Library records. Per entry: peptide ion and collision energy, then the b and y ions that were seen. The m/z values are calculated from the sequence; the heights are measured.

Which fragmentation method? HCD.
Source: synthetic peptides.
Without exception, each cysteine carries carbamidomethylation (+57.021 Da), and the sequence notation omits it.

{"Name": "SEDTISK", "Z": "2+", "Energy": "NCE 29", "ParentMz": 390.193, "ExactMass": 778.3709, "x": [147.113, 217.082, 234.145, 347.229, 448.277, 563.304, 692.346], "h": [54, 53, 74, 17, 24, 100, 19], "assignment": ["y1", "b2", "y2", "y3", "y4", "y5", "y6"]}

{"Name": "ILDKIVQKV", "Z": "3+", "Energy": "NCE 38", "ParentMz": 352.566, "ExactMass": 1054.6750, "x": [118.086, 227.175, 246.181, 357.747, 374.240, 415.261, 470.297, 473.308, 586.392, 714.487, 829.514], "h": [43, 3, 100, 3, 29, 1, 38, 22, 9, 2, 2], "assignment": ["y1", "b2", "y2", "y6^2+", "y3", "y7^2+", "b4", "y4", "y5", "y6", "y7"]}

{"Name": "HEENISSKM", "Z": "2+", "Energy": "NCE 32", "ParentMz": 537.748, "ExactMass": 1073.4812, "x": [150.058, 267.109, 278.153, 312.143, 355.659, 365.185, 396.151, 452.217, 463.222, 510.194, 565.301, 623.278, 679.344, 710.310, 808.387, 925.437, 937.430], "h": [20, 94, 49, 2, 4, 22, 24, 28, 3, 82, 4, 100, 7, 49, 23, 6, 30], "assignment": ["y1", "b2", "y2", "b5^2+", "b6^2+", "y3", "b3", "y4", "b8^2+", "b4", "y5", "b5", "y6", "b6", "y7", "b8", "y8"]}

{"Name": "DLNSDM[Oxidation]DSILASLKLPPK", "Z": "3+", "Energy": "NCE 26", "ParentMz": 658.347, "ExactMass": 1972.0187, "x": [147.113, 229.118, 244.166, 341.218, 343.161, 391.760, 430.193, 454.302, 483.821, 582.397, 583.879, 641.392, 695.481, 714.910, 772.424, 782.513, 815.940, 853.551, 865.438, 872.961, 966.635, 1079.719], "h": [2, 36, 5, 34, 12, 1, 5, 5, 1, 2, 3, 7, 1, 12, 31, 7, 60, 9, 15, 100, 10, 1], "assignment": ["y1", "b2", "y2", "y3", "b3", "y7^2+", "b4", "y4", "y9^2+", "y5", "y11^2+", "y12^2+", "y6", "y13^2+", "y14^2+", "y7", "y15^2+", "y8", "b16^2+", "y16^2+", "y9", "y10"]}

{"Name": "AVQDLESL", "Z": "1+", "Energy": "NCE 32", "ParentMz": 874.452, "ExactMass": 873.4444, "x": [132.102, 171.113, 219.134, 299.171, 414.198, 527.282, 656.325, 704.346, 743.357], "h": [4, 22, 9, 28, 100, 19, 12, 3, 5], "assignment": ["y1", "b2", "y2", "b3", "b4", "b5", "b6", "y6", "b7"]}

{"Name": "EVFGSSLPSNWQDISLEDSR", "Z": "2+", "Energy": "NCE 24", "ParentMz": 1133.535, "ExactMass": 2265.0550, "x": [175.119, 262.151, 376.187, 377.178, 506.221, 520.240, 607.272, 619.305, 706.337, 720.356, 773.860, 819.421, 830.402, 934.448, 1019.479, 1062.506, 1248.585, 1546.713, 1560.733, 1659.797, 1746.829], "h": [6, 9, 3, 9, 9, 3, 3, 3, 31, 17, 17, 6, 6, 9, 17, 6, 9, 100, 6, 6, 3], "assignment": ["y1", "y2", "b3", "y3", "y4", "b5", "b6", "y5", "y6", "b7", "y13^2+", "y7", "y14^2+", "y8", "y18^2+", "y9", "y10", "y13", "b14", "y14", "y15"]}

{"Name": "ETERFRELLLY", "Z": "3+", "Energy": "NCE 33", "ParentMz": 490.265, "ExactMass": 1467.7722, "x": [182.081, 295.165, 410.209, 474.730, 531.272, 587.814, 644.356, 1174.621], "h": [59, 6, 3, 16, 40, 100, 41, 2], "assignment": ["y1", "y2", "b6^2+", "b7^2+", "b8^2+", "b9^2+", "b10^2+", "b9"]}

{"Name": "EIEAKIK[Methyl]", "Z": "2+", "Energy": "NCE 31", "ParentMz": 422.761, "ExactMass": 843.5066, "x": [161.128, 237.176, 243.134, 274.213, 301.697, 358.239, 402.307, 473.345, 602.387, 715.471], "h": [29, 6, 12, 45, 4, 10, 28, 61, 100, 6], "assignment": ["y1", "y4^2+", "b2", "y2", "y5^2+", "y6^2+", "y3", "y4", "y5", "y6"]}

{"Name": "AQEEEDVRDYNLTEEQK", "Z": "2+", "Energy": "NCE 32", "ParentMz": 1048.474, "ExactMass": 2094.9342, "x": [147.113, 200.103, 275.171, 329.146, 404.214, 458.188, 533.257, 587.231, 634.304, 648.315, 675.284, 697.849, 702.258, 731.826, 747.388, 755.363, 782.350, 801.326, 819.884, 861.431, 884.405, 911.392, 948.927, 957.427, 975.422, 1012.956, 1024.495, 1072.454, 1139.521, 1235.517, 1295.623, 1349.560, 1394.691, 1462.645, 1509.718, 1563.692, 1692.735, 1821.777, 1896.846, 1949.836], "h": [52, 100, 87, 39, 61, 17, 57, 9, 70, 4, 17, 39, 22, 13, 22, 4, 9, 9, 13, 13, 17, 9, 13, 22, 13, 9, 17, 39, 9, 30, 9, 35, 35, 39, 4, 30, 48, 39, 4, 9], "assignment": ["y1", "b2", "y2", "b3", "y3", "b4", "y4", "b5", "y5", "y10^2+", "b11^2+", "y11^2+", "b6", "b12^2+", "y6", "y12^2+", "b13^2+", "b7", "y13^2+", "y7", "y14^2+", "b15^2+", "y15^2+", "b8", "b16^2+", "y16^2+", "y8", "b9", "y9", "b10", "y10", "b11", "y11", "b12", "y12", "b13", "b14", "b15", "y15", "b16"]}

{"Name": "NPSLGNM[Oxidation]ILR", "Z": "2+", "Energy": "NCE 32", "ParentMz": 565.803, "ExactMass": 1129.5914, "x": [175.119, 212.103, 288.203, 299.135, 331.686, 360.197, 401.287, 412.219, 416.739, 460.255, 469.241, 508.781, 548.323, 662.365, 719.387, 832.471, 919.503, 1016.556], "h": [29, 45, 20, 9, 2, 5, 14, 2, 8, 2, 2, 59, 10, 16, 100, 50, 37, 4], "assignment": ["y1", "b2", "y2", "b3", "y5^2+", "y6^2+", "y3", "b4", "y7^2+", "y8^2+", "b5", "y9^2+", "y4", "y5", "y6", "y7", "y8", "y9"]}

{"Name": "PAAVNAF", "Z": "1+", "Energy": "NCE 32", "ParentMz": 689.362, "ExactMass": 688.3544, "x": [166.086, 169.097, 237.123, 240.134, 339.203, 351.166, 450.235, 453.246, 524.283], "h": [2, 26, 2, 100, 33, 5, 2, 14, 16], "assignment": ["y1", "b2", "y2", "b3", "b4", "y3", "y4", "b5", "b6"]}

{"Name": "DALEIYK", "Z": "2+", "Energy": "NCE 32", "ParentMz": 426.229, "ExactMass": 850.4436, "x": [147.113, 187.071, 300.155, 310.176, 333.197, 423.260, 552.303, 665.387], "h": [94, 49, 6, 100, 6, 36, 59, 55], "assignment": ["y1", "b2", "b3", "y2", "y5^2+", "y3", "y4", "y5"]}

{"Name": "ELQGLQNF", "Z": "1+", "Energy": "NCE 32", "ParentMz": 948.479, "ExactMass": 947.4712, "x": [166.086, 243.134, 280.129, 371.193, 408.188, 428.214, 521.272, 541.298, 669.357, 706.352], "h": [55, 19, 35, 42, 39, 100, 6, 39, 13, 10], "assignment": ["y1", "b2", "y2", "b3", "y3", "b4", "y4", "b5", "b6", "y6"]}